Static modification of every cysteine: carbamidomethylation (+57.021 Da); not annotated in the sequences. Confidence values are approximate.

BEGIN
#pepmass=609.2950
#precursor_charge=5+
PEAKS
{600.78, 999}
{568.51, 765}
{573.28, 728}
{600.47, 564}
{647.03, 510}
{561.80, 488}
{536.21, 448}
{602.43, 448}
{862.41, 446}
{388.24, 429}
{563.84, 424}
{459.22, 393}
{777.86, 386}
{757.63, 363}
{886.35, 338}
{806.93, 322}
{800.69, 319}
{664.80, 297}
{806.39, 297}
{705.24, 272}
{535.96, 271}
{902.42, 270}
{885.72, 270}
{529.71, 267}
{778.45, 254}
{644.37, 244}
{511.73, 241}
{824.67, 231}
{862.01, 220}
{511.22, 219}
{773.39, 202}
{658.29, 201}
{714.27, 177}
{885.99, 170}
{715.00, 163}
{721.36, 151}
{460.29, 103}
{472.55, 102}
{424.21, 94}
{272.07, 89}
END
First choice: LDHEALHQLEEEHHHWVEEANAVAAK
Assignment confidence: probable, 90%
Close rivals: none
PTMs: none; Molecular formula: C133H196N40O43; Error: +0.2 ppm; Explained intensity: 30%; Bonds covered: 7 of 25; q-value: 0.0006; Precursor neutral mass: 3041.439 Da; Residues the ladder does not order: L1-E11, E12-V17, V23-K26
Fragment annotation: y3-NH3 = 272.07 | y4 = 388.24 | y5 = 459.22 | y5 isotope = 460.29 | y6 = 573.28 | y7 = 644.37 | b11++ = 658.29 | b18+++ = 757.63 | y8 = 773.39 | b19+++ = 800.69 | b21+++ = 862.41 | b22+++ = 885.99 | y9 = 902.42

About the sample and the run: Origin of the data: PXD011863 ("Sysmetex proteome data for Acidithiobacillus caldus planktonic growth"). Derived from Acidithiobacillus caldus. Recorded for this sample: material: planktonic cells. Enzyme: trypsin. For these measurements the instrument was LTQ Orbitrap Elite. Expect fragment mass errors of up to 0.5 m/z.